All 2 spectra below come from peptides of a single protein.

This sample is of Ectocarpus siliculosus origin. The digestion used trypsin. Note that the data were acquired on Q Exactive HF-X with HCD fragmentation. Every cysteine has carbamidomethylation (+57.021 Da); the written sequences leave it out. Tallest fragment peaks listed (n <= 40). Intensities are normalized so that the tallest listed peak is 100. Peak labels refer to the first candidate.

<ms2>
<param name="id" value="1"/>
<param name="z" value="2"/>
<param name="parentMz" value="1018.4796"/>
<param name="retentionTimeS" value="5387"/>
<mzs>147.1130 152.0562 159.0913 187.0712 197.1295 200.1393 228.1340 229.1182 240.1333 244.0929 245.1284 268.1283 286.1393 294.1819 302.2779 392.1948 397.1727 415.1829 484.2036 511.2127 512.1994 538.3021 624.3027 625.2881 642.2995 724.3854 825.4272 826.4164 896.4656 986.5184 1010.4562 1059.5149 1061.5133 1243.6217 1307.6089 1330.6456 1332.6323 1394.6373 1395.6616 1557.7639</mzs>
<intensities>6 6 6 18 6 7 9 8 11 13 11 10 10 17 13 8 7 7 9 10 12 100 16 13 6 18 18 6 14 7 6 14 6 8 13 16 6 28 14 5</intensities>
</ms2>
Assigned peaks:
- y1 +K, 147.1130
- y2 +F, 294.1819
- y4 +PF, 538.3021
- y5 +W, 724.3854
- y6 +T, 825.4272
- y7 +A, 896.4656
- y8 +Y, 1059.5149
- y10 +TM[Oxidation], 1307.6089
- y11 +S, 1394.6373
- b2 +EG, 187.0712
- b3 +V, 286.1393
- b4 +E, 415.1829
- b6 +NL, 642.2995
- y10-CH4SO, 1243.6217
- y11-CH4SO, 1330.6456
- y13-CH4SO, 1557.7639
- b3-H2O, 268.1283
- b4-H2O, 397.1727
- b5-H2O, 511.2127
- b5-NH3, 512.1994
- b6-H2O, 624.3027
- b6-NH3, 625.2881
- NL-CO internal, 200.1393
- NL internal, 228.1340
- VE internal, 229.1182
- EN internal, 244.0929
- PF internal, 245.1284
- PFF internal, 392.1948
- imm W, 159.0913
Interpretation: EGVENLSTM[Oxidation]YATWPFFK (prob. 0.99)

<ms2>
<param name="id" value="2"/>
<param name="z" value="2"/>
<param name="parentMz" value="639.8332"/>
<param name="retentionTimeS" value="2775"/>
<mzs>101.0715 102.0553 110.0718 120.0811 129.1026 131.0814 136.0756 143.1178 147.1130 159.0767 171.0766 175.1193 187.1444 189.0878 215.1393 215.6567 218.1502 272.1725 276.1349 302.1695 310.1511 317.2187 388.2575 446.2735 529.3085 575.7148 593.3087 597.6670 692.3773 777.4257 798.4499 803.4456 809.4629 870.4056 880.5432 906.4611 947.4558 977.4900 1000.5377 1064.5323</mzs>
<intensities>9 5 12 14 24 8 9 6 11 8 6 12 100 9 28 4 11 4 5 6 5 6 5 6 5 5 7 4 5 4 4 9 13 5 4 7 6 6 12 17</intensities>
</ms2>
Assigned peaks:
- y1 +K, 147.1130
- y2 +A, 218.1502
- y3 +V, 317.2187
- y4 +A, 388.2575
- y7 +EM[Oxidation]L, 777.4257
- y8 +E, 906.4611
- y9 +A, 977.4900
- y10 +S, 1064.5323
- b2 +TL, 215.1393
- b3 +S, 302.1695
- y1-H2O, 129.1026
- y10-CH4SO, 1000.5377
- a2, 187.1444
- SA-CO internal, 131.0814
- SA internal, 159.0767
- imm E, 102.0553
Interpretation: TLSAEEM[Oxidation]LAVAK (prob. 0.99)
Another precursor seems to contribute: LNRLPSAGVGDM[Oxidation]VM[Oxidation]ATVR, 3+, precursor 640.33. Ions: y1 175.1193, y4 446.2735, y5 593.3087, y6 692.3773, b8 809.4629

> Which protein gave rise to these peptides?
phosphoenolpyruvate carboxylase (PPC, D8LTN1).

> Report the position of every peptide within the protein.
TLSAEEMLAVAK (105-116), EGVENLSTMYATWPFFK (810-826).

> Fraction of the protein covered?
29 of 949 residues; coverage 3%.